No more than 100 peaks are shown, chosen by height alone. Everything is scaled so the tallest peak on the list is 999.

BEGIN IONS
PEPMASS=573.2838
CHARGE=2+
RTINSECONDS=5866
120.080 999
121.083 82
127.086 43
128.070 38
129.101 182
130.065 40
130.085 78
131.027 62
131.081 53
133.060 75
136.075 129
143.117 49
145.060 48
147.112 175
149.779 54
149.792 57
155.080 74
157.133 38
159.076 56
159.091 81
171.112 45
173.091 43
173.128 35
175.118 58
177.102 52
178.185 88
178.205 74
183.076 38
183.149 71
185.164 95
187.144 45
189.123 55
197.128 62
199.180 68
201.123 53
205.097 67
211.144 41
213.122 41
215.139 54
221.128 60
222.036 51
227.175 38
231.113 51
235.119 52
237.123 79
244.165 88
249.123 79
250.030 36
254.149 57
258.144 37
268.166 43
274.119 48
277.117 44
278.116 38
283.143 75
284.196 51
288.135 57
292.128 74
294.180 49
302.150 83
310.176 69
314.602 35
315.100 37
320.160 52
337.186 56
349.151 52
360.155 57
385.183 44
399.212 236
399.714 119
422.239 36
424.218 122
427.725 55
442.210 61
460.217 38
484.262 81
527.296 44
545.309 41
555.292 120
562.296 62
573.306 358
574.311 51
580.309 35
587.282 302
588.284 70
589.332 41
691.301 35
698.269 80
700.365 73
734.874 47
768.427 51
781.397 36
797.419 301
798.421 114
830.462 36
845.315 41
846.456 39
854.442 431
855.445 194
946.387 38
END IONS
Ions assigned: 147.11 = y1 +K, 310.18 = y2 +Y, 424.22 = y3 +N, 587.28 = y4 +Y, 700.37 = y5 +I, 797.42 = y6 +P, 399.21 = y6++, 854.44 = y7 +G, 427.73 = y7++, 145.06 = b2 +SG, 292.13 = b3 +F, 349.15 = b4 +G, 129.10 = y1-H2O, 130.09 = y1-NH3, 274.12 = b3-H2O, 127.09 = internal GP-CO, 155.08 = internal GP, 177.10 = internal GF-CO, 183.15 = internal PI-CO, 205.10 = internal GF, 211.14 = internal PI, 268.17 = internal GPI, 278.12 = internal YN, 302.15 = internal FGP, 120.08 = Imm-F, 136.08 = Imm-Y, 121.08 = Imm-F isotope, 399.71 = y6++ isotope, 588.28 = y4 isotope, 798.42 = y6 isotope, 855.45 = y7 isotope
Candidate: SGFGPIYNYK, near certain
Modified residues: none
Molecular formula: C55H76N12O15
Monoisotopic mass: 1144.5553 Da
Precursor error: -2.0 ppm
Matched intensity: 53%
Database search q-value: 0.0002
Species: Homo sapiens
Specificity: one end was not made by the enzyme
Order not shown by the fragments: S1-G2

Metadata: organism=Homo sapiens. Sample details: material: hemodialysis membrane eluate; clinical group: end stage renal disease; treatment: hemodialysis; extract: chaotropic buffer elution; method: Orbitrap Fusion Lumos. Digestion was done with trypsin. These are HCD spectra.